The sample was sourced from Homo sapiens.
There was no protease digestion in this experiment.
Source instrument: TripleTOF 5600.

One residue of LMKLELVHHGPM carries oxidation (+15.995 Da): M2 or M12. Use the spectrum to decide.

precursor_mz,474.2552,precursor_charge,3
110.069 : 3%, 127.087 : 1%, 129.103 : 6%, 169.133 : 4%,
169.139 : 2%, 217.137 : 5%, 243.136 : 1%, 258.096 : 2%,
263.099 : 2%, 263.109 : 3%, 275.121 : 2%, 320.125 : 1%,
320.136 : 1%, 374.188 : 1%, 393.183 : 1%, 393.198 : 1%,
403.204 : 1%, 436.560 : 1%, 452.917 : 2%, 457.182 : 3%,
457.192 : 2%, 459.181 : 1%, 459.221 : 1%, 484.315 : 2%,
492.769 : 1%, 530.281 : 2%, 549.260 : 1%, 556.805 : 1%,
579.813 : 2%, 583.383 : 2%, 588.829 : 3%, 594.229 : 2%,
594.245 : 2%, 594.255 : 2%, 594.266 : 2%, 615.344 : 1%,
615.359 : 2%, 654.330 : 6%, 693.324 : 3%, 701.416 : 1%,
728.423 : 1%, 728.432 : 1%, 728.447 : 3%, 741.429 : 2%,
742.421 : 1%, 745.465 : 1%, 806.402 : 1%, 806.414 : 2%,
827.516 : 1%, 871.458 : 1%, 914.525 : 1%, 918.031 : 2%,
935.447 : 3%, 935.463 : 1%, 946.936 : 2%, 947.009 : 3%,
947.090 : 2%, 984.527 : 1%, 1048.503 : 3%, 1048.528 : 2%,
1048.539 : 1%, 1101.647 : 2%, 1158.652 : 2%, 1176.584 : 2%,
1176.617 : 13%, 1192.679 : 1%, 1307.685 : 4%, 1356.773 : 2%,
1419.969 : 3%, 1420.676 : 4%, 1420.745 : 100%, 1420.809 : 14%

Placement on M12 fits y2 at 263.109, y10(2+) at 588.829 and y10 at 1176.617; placement on M2 does not. It is on M12, making the peptide LMKLELVHHGPM[+15.9949].

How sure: high
Peak annotations: 110.069 (imm(H)); 217.137 (a2); 263.109 (y2); 320.125 (y3); 436.560 (y11(3+)); 452.917 (precursor-64(3+)); 457.182 (y4); 459.221 (y8-18(2+)); 484.315 (int(KLEL)); 579.813 (b10(2+)); 588.829 (y10(2+)); 594.245 (y5); 615.359 (b5); 654.330 (y11(2+)); 693.324 (y6); 728.432 (b6); 806.402 (y7); 827.516 (b7); 871.458 (y8-64); 935.447 (y8); 984.527 (y9-64); 1048.528 (y9); 1101.647 (b9); 1158.652 (b10); 1176.617 (y10); 1307.685 (y11); 1420.745 (precursor)